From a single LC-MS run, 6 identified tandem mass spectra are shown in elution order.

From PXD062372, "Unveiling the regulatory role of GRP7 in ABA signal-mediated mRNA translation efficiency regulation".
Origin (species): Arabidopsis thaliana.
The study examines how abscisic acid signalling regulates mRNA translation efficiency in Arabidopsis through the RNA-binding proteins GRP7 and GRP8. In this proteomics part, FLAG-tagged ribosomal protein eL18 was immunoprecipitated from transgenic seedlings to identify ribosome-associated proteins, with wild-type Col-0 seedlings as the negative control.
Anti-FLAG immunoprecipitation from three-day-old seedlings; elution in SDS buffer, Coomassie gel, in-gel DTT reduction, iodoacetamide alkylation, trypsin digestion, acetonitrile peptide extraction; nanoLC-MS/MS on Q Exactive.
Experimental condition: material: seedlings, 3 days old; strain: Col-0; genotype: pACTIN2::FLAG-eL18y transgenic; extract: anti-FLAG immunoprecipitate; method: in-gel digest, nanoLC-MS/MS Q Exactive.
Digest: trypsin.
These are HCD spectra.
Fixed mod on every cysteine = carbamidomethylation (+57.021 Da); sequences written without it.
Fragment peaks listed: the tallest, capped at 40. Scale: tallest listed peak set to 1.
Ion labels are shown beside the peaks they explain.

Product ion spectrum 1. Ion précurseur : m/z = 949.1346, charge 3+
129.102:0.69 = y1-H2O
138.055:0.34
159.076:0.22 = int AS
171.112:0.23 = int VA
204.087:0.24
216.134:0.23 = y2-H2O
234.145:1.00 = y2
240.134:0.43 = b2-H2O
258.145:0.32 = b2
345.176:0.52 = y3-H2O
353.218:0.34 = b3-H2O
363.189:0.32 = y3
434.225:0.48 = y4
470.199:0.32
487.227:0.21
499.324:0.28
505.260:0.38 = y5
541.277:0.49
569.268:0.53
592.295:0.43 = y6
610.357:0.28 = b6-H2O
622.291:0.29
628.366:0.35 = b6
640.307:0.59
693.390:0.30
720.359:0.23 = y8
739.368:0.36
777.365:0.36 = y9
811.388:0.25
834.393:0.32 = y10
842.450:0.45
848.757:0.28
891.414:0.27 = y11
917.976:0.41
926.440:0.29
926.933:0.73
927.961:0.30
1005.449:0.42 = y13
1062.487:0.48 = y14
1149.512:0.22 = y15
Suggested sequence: EKLASVPSGGGGGVAVASATSGGGGGGGASAAESK (fairly confident)

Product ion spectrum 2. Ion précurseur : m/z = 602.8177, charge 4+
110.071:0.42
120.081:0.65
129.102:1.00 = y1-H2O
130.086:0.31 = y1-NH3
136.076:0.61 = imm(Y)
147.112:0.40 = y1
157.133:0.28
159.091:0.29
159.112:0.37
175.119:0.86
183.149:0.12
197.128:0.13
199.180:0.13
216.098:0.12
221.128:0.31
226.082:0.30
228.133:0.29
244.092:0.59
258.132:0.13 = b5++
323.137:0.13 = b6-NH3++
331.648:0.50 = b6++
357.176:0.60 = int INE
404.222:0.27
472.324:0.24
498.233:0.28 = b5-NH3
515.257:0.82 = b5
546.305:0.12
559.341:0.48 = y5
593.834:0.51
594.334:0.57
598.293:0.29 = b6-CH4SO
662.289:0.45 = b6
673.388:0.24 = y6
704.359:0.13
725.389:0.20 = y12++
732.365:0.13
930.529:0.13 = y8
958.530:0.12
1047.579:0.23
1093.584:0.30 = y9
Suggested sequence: KSNGQM[Oxidation]LAINEIYEKNPTTIK (fairly confident)
Probably co-isolated: RIFEGEALLR, charge 2, m/z 602.35; its peaks: y1 at 175.119, y4 at 472.324, b4 at 546.305, b6 at 732.365, y9 at 1047.579

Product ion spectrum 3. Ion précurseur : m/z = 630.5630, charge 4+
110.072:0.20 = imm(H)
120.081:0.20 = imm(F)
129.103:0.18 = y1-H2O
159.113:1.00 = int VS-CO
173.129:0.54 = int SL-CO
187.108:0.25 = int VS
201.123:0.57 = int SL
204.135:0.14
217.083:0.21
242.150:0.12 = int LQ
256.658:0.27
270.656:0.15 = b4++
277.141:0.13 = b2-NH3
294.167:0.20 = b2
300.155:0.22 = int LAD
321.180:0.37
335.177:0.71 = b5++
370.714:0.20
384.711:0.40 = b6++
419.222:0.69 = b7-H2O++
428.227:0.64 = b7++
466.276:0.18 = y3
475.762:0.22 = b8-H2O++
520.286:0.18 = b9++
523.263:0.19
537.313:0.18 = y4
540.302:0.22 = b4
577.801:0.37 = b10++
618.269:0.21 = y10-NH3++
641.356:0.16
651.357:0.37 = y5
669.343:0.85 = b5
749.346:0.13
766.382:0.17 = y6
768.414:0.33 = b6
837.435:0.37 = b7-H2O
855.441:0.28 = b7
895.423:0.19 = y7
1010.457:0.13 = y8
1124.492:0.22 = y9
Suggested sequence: HRVFEVSLADLQNDEDNAYRK (confident)

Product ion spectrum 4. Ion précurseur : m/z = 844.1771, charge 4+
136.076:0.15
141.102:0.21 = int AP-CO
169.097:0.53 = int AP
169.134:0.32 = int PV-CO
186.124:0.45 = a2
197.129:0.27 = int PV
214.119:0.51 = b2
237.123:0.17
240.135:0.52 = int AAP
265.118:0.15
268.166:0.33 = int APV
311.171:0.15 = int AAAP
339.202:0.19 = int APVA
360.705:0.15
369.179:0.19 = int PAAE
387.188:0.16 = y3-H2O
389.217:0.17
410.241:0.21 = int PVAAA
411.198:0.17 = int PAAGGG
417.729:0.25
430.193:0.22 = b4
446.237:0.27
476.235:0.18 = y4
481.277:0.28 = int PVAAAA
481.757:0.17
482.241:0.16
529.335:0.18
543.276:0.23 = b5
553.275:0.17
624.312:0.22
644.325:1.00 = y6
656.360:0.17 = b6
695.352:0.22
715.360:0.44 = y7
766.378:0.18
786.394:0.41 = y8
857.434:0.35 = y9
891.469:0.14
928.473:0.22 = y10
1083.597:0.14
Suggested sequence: NVTDLIMNVGAGGGGGAPVAAAAPAAGGGAAAAAPAAEEK (fairly confident)

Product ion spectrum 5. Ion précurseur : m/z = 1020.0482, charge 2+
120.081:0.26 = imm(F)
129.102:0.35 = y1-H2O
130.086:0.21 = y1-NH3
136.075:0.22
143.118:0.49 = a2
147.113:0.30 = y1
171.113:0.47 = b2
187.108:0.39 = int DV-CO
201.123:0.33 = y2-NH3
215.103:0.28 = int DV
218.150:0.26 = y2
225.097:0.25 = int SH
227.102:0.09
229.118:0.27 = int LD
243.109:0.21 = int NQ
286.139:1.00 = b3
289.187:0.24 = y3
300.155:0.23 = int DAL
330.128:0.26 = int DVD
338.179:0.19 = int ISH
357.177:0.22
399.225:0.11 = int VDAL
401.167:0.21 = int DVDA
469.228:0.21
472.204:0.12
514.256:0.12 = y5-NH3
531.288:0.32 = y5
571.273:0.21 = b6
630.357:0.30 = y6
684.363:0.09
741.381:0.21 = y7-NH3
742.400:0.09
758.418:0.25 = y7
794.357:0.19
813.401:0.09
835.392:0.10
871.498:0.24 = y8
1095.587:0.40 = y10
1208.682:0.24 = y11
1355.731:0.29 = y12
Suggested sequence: GLDVDALFISHIQVNQAAK (confident)

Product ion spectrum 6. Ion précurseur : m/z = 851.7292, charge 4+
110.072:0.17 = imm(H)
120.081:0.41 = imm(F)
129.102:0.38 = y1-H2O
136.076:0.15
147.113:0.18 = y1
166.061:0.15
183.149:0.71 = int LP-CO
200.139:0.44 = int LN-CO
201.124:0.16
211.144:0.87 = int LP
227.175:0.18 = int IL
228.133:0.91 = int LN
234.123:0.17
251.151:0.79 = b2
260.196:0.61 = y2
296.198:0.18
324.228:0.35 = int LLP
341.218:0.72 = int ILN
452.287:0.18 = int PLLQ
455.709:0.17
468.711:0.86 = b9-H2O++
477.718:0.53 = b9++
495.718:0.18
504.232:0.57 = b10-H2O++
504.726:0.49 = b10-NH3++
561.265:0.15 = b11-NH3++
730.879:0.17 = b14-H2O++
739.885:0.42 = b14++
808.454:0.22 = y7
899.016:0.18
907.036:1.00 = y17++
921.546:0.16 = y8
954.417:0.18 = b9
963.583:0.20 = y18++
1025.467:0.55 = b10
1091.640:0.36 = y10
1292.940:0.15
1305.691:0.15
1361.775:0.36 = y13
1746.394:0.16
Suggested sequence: IHSENTGNTAILNLLPLLQGNVGLIFTKGDLK (fairly confident)